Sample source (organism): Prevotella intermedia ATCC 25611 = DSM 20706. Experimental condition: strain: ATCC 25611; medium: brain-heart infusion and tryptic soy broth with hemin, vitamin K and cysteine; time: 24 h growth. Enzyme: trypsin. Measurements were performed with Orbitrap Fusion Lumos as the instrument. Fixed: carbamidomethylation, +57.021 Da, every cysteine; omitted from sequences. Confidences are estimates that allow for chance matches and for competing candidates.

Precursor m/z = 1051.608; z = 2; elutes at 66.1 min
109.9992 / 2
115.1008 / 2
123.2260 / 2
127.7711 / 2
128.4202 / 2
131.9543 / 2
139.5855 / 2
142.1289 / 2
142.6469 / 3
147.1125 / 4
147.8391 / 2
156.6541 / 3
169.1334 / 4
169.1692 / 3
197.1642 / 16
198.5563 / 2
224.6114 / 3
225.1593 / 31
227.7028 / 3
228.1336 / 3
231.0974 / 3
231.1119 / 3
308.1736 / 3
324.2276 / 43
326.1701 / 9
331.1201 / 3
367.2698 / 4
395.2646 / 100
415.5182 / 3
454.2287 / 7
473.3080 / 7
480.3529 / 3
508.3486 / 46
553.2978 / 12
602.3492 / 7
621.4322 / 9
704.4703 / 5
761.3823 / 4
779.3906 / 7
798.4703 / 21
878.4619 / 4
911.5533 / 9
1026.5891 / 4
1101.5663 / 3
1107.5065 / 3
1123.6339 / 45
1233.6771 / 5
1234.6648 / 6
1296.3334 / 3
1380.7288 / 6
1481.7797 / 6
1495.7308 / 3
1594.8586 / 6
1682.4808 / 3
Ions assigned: {"147.1125": "y1", "473.3080": "y4", "602.3492": "y5", "798.4703": "y7", "911.5533": "y8", "1026.5891": "y9", "1123.6339": "y10", "1380.7288": "y12", "1481.7797": "y13", "1594.8586": "y14", "225.1593": "b2", "324.2276": "b3", "395.2646": "b4", "508.3486": "b5", "621.4322": "b6", "1233.6771": "y11-H2O", "1234.6648": "y11-NH3", "704.4703": "b7-H2O", "197.1642": "a2", "367.2698": "a4", "480.3529": "a5", "228.1336": "internal QV", "231.0974": "internal TE", "326.1701": "internal PDL", "454.2287": "internal QPDL", "553.2978": "internal PVEQV"}
Peptide candidates:
- [Delta:H(2)C(2)]-VVVAILTEQPDLPVEQVVK [0.90]
Bonds covered: 13 of 18
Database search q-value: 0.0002
From protein: Holliday junction branch migration complex subunit RuvA (ruvA, A0A2M8M817)
Neutral mass: 2101.201 Da
Stretches of unproven order: V1-V2, E8-Q9, P13-V14, Q16-V18